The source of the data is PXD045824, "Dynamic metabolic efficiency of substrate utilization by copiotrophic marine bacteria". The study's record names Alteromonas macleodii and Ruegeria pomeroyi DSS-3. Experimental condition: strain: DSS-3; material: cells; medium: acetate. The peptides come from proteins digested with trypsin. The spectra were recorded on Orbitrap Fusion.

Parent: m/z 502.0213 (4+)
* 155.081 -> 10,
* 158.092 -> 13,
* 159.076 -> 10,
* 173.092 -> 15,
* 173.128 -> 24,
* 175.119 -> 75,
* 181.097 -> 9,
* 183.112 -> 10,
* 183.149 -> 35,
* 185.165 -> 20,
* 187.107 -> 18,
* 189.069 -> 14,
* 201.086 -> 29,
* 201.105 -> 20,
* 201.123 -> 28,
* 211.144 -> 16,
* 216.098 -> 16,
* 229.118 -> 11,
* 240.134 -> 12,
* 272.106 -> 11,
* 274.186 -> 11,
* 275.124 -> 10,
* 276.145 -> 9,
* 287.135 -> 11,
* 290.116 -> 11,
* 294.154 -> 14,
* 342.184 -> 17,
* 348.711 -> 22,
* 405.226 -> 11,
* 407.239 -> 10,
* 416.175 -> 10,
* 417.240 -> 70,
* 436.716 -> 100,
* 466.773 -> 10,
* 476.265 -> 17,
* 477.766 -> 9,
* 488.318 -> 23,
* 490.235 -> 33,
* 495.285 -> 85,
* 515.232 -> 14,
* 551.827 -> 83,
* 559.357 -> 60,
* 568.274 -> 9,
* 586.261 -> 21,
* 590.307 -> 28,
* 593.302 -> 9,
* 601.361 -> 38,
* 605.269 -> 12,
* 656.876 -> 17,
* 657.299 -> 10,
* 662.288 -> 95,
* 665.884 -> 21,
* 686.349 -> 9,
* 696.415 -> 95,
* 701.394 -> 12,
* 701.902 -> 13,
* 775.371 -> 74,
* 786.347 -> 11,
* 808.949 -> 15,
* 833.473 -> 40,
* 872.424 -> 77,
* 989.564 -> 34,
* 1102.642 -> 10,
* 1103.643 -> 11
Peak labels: 175.12 [y1]; 488.32 [y4]; 559.36 [y5]; 696.42 [y6]; 348.71 [y6²⁺]; 833.47 [y7]; 417.24 [y7²⁺]; 466.77 [y8²⁺]; 989.56 [y9]; 495.29 [y9²⁺]; 1102.64 [y10]; 551.83 [y10²⁺]; 601.36 [y11²⁺]; 665.88 [y12²⁺]; 701.39 [y13²⁺]; 808.95 [y16²⁺]; 189.07 [b2]; 290.12 [b3]; 158.09 [y1-NH3]; 656.88 [y12-H2O²⁺]; 272.11 [b3-H2O]; 515.23 [b6-H2O]; 586.26 [b7-H2O]; 657.30 [b8-H2O]; 786.35 [b9-H2O]; 155.08 [int(AT-H2O)]; 159.08 [int(GT)]; 173.09 [int(AT)]; 173.13 [int(TV-CO)]; 183.11 [int(TV-H2O)]; 187.11 [int(VS)]; 201.09 [int(AE)]; 201.12 [int(TV)]; 216.10 [int(SGA)]; 229.12 [int(EV)]; 275.12 [int(HH)]; 287.14 [int(SGAA)]; 294.15 [int(GVH)]; 407.24 [int(LGVH)]; 701.90 [y13²⁺ iso1]; 1103.64 [y10 iso1]
Top hit: MGTVSGAAEVLGVHHATVIR
How sure: 99%
Close rivals: n/a
Modifications: none
Chemical formula: C86H145N27O26S
Intensity explained: 62%
Cleavages seen: 14 of 19
Protein: Transcriptional regulator, LysR family (SPO3240, Q5LNG5)
Location: 16-35
Order not shown by the fragments: M1-G2, S5-A7, T17-I19